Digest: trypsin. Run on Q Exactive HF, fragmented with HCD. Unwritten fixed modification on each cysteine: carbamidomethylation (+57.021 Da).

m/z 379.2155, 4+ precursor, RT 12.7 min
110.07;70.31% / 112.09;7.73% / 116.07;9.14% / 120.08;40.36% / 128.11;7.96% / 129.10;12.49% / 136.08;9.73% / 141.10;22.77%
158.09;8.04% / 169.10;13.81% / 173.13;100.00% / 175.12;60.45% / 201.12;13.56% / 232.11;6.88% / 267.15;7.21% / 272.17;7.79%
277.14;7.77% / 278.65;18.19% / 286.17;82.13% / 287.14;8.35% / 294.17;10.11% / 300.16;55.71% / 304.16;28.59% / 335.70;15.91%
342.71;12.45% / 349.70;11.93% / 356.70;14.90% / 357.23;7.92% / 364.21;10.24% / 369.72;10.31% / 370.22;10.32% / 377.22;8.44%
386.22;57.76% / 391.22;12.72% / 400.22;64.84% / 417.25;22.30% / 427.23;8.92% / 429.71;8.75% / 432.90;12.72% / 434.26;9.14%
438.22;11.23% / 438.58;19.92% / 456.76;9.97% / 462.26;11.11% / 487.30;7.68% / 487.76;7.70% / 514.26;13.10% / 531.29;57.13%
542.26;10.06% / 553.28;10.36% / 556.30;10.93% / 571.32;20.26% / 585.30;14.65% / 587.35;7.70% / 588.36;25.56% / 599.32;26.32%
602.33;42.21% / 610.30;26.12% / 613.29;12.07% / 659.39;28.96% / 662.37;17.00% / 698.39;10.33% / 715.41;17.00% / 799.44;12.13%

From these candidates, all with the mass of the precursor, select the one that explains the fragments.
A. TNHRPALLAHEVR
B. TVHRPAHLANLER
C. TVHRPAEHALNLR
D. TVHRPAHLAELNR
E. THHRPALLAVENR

B = TVHRPAHLANLER.

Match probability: 0.99
Annotation: immonium H 110.07 | immonium R-17 112.09 | int. PA-28 141.10 | y1-17 158.09 | int. PA 169.10 | a2 173.13 | y1 175.12 | b2 201.12 | b7^3 267.15 | y2-17 287.14 | int. HR 294.17 | y2 304.16 | y6-17^2 349.70 | b7-18^2 391.22 | b7^2 400.22 | y3 417.25 | y11^3 438.58 | b8^2 456.76 | y8^2 462.26 | y4-17 514.26 | y4 531.29 | y5-17 585.30 | y5 602.33 | b6 662.37 | y6-17 698.39 | y6 715.41 | b7 799.44